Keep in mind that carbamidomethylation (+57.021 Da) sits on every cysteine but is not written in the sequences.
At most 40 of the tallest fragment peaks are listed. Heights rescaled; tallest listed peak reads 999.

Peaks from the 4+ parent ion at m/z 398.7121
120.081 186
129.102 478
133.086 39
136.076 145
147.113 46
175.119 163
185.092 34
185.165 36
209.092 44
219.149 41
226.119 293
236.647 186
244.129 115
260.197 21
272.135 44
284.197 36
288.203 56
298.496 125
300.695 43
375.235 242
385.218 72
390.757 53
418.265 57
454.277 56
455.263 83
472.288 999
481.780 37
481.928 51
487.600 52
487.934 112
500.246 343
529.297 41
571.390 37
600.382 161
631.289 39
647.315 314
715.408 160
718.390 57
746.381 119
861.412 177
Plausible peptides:
1. LASLPM[Oxidation]GSEAM[Oxidation]ALLR (confidence 60%)
Observed mass: 1590.819 Da
Peak labels: [(175.119, "y1"), (288.203, "y2")]

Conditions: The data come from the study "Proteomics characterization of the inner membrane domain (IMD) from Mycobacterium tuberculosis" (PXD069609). Sample origin: Mycobacterium tuberculosis TBR27. Membrane domains of Mycobacterium tuberculosis were separated by sucrose density gradient into the inner membrane domain (IMD) and the conventional plasma membrane-cell wall fraction (PM-CW). Proteomes were compared in biological triplicates. A separate IP experiment used PyrD-HA to purify IMD vesicles, with wild-type as negative control. The sample: material: inner membrane domain fraction; medium: Middlebrook 7H9 with OADC. Proteins were proteolysed with trypsin. Mass spectrometer used: Q Exactive.